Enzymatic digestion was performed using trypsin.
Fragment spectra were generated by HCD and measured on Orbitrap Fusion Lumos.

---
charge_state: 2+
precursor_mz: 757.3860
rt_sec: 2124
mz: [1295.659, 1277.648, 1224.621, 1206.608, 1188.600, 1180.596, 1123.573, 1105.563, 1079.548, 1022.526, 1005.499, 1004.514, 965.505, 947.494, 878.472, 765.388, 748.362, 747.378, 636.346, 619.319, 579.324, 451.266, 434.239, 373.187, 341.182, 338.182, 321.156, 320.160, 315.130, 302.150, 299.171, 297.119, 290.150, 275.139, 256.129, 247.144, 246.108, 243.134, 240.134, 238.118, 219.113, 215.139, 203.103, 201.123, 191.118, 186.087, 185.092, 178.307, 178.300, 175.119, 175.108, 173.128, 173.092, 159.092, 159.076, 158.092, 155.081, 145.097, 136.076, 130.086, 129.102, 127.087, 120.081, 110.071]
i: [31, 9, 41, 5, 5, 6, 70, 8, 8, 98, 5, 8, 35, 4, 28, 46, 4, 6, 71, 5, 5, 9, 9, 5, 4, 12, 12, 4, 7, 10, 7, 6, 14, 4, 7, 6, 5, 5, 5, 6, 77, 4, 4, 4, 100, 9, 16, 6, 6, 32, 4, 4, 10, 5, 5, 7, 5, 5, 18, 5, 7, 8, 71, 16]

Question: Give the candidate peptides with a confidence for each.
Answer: AFATTGSLEGQLYR, confident, 99%

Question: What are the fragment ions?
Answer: {"120.081": "immonium F", "136.076": "immonium Y", "145.097": "internal-AT-CO", "155.081": "internal-AT-H2O", "158.092": "y1-NH3+", "159.076": "internal-TG", "173.092": "internal-AT", "173.128": "internal-SL-CO", "175.108": "internal-TT-CO", "175.119": "y1+", "185.092": "internal-TT-H2O", "186.087": "internal-GQ", "191.118": "a2+", "201.123": "internal-SL", "203.103": "internal-TT", "215.139": "internal-LE-CO", "219.113": "b2+", "243.134": "internal-LE", "246.108": "internal-TGS", "290.150": "b3+", "297.119": "internal-EGQ-H2O", "299.171": "internal-GQL", "302.150": "internal-FAT-H2O", "315.130": "internal-EGQ", "320.160": "internal-FAT", "321.156": "y2-NH3+", "338.182": "y2+", "373.187": "b4-H2O+", "434.239": "y3-NH3+", "451.266": "y3+", "579.324": "y4+", "619.319": "y5-NH3+", "636.346": "y5+", "747.378": "y6-H2O+", "748.362": "y6-NH3+", "765.388": "y6+", "878.472": "y7+", "947.494": "y8-H2O+", "965.505": "y8+", "1004.514": "y9-H2O+", "1005.499": "y9-NH3+", "1022.526": "y9+", "1105.563": "y10-H2O+", "1123.573": "y10+", "1206.608": "y11-H2O+", "1224.621": "y11+", "1277.648": "y12-H2O+", "1295.659": "y12+"}

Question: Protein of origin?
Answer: Cathepsin L1-like (O3P69_019055, A0AAW0T869), residues 147 to 160.